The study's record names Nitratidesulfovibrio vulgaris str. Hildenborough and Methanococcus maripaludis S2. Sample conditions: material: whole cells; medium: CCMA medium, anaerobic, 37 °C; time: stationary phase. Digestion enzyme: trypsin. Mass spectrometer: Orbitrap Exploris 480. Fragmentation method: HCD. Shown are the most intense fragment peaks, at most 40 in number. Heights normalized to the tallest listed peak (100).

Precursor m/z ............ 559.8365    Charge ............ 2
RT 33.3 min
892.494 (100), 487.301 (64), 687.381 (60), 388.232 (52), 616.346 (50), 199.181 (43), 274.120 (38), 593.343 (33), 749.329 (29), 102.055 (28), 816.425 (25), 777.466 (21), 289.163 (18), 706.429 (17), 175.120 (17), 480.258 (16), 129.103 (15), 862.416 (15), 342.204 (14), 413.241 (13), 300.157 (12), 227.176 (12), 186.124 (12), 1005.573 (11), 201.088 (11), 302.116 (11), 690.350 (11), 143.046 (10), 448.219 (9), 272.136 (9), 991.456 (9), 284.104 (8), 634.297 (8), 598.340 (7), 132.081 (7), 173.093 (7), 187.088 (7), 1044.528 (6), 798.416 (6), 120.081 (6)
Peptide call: IIDAILAAYR (99%)
Modified residues: none
Molecular formula: C52H87N13O14
Calculated monoisotopic mass: 1117.6495 Da
Precursor error: +8.0 ppm
Explained intensity: 36%
Cleavages seen: 7 of 9
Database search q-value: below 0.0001
Measured neutral mass: 1117.658 Da
Residues whose order the peaks leave open: A7-Y9
Fragment ions:
892.494 (100) = y8, 487.301 (64) = n/a, 687.381 (60) = n/a, 388.232 (52) = n/a, 616.346 (50) = n/a, 199.181 (43) = a2, 274.120 (38) = n/a, 593.343 (33) = y5, 749.329 (29) = n/a, 102.055 (28) = n/a, 816.425 (25) = n/a, 777.466 (21) = y7, 289.163 (18) = n/a, 706.429 (17) = y6, 175.120 (17) = y1, 480.258 (16) = y4, 129.103 (15) = n/a, 862.416 (15) = n/a, 342.204 (14) = b3, 413.241 (13) = b4, 300.157 (12) = int(IDA), 227.176 (12) = b2, 186.124 (12) = n/a, 1005.573 (11) = y9, 201.088 (11) = n/a, 302.116 (11) = n/a, 690.350 (11) = n/a, 143.046 (10) = n/a, 448.219 (9) = n/a, 272.136 (9) = n/a, 991.456 (9) = n/a, 284.104 (8) = n/a, 634.297 (8) = n/a, 598.340 (7) = n/a, 132.081 (7) = n/a, 173.093 (7) = n/a, 187.088 (7) = n/a, 1044.528 (6) = n/a, 798.416 (6) = n/a, 120.081 (6) = n/a
Probable second peptide in the scan: DWGKFDIEAEVVNR [z=3] - 289.163: y2, 302.116: b2, 388.232: y3, 487.301: y4, 616.346: y5, 634.297: b5, 687.381: y6, 749.329: b6, 816.425: y7, 862.416: b7, 991.456: b8